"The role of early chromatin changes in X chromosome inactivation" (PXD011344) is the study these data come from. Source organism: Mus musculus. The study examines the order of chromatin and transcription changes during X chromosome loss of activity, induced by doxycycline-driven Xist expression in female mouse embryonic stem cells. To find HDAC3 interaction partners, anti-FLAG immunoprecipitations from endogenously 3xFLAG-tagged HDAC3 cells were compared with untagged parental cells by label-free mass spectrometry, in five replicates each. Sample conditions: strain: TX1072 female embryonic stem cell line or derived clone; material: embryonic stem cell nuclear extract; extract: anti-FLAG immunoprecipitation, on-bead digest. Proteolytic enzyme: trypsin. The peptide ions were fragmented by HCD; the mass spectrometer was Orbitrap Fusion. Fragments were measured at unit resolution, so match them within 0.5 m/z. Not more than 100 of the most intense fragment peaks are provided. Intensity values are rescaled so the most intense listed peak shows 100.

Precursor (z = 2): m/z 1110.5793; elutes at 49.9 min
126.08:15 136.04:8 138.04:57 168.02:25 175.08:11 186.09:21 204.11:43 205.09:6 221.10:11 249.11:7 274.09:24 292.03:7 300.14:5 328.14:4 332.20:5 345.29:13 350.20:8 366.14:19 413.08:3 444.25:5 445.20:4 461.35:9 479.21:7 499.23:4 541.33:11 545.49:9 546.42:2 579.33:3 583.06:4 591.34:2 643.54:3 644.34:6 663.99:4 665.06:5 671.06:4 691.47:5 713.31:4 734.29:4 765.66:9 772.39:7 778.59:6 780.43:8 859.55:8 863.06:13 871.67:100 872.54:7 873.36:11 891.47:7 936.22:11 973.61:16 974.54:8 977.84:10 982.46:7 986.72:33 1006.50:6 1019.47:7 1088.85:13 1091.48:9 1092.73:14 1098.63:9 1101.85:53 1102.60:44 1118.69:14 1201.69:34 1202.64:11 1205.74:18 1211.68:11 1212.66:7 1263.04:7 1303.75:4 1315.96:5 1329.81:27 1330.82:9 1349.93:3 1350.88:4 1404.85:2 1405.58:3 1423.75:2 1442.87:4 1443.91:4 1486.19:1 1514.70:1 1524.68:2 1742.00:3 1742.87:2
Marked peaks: 175.08 [y1], 274.09 [y2], 345.29 [y3], 444.25 [y4], 545.49 [y5], 644.34 [y6], 772.39 [y7], 859.55 [y8], 973.61 [y9], 1102.60 [y10], 1201.69 [y11], 1329.81 [y12], 1442.87 [y13], 765.66 [y14^2], 1742.00 [y16], 871.67 [y16^2], 936.22 [y17^2], 986.72 [y18^2], 249.11 [b2], 350.20 [b3], 479.21 [b4], 691.47 [b6], 891.47 [b8], 1019.47 [b9], 1118.69 [b10], 332.20 [b3-H2O], 461.35 [b4-H2O], 873.36 [b8-H2O], 221.10 [a2], 1101.85 [precursor-H2O^2], 546.42 [y5 M+1], 974.54 [y9 M+1], 1202.64 [y11 M+1], 1330.82 [y12 M+1], 1443.91 [y13 M+1], 1742.87 [y16 M+1]
Rank 1: TFTEPDSLKVENSQVTVAVR [99%]
Modifications: none
Elemental formula: C96H158N26O34
Theoretical neutral mass: 2219.1434 Da
Precursor error: +0.3 ppm
Intensity explained: 55%
Bonds covered: 17 of 19
Protein match: Kinesin-like protein KIF14 (Kif14, L0N7N1)
Protein positions: 380-399
Organism: Mus musculus
Order not shown by the fragments: T1-F2, P5-D6